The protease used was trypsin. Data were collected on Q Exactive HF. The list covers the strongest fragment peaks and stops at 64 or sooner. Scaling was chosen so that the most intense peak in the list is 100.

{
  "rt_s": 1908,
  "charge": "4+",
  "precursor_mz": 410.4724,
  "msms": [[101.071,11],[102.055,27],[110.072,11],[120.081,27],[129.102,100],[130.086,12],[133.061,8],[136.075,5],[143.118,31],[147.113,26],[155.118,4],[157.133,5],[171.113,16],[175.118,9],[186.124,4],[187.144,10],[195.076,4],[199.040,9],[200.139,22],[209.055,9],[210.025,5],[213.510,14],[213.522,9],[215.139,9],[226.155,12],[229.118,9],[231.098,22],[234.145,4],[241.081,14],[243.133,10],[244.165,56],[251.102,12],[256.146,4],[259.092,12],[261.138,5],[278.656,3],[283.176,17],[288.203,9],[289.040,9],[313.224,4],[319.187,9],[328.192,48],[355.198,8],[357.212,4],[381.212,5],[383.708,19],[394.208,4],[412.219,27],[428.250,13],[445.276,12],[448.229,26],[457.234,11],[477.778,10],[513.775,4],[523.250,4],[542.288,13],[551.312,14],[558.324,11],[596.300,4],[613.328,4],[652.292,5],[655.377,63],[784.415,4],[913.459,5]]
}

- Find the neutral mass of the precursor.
  The value is 1637.860 Da, the product of (m/z − 1.00728) and 4.

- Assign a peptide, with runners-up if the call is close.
  AKIDQGLEEPGKEPK, confident

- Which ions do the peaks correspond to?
  101.071 (imm. Q); 102.055 (imm. E); 129.102 (y1-18); 130.086 (y1-17); 147.113 (y1); 200.139 (b2); 226.155 (y2-18); 244.165 (y2); 278.656 (b5^2); 283.176 (int. PGK); 313.224 (b3); 319.187 (y6-18^2); 328.192 (y6^2); 355.198 (y3-18); 357.212 (int. KID); 383.708 (y7-18^2); 412.219 (int. EPGK); 428.250 (b4); 448.229 (y8-18^2); 457.234 (y8^2); 513.775 (y9^2); 542.288 (y10^2); 558.324 (y5); 596.300 (b6-17); 613.328 (b6); 655.377 (y6); 784.415 (y7); 913.459 (y8)

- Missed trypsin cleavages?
  2, on the C-terminal side of K2 and K12.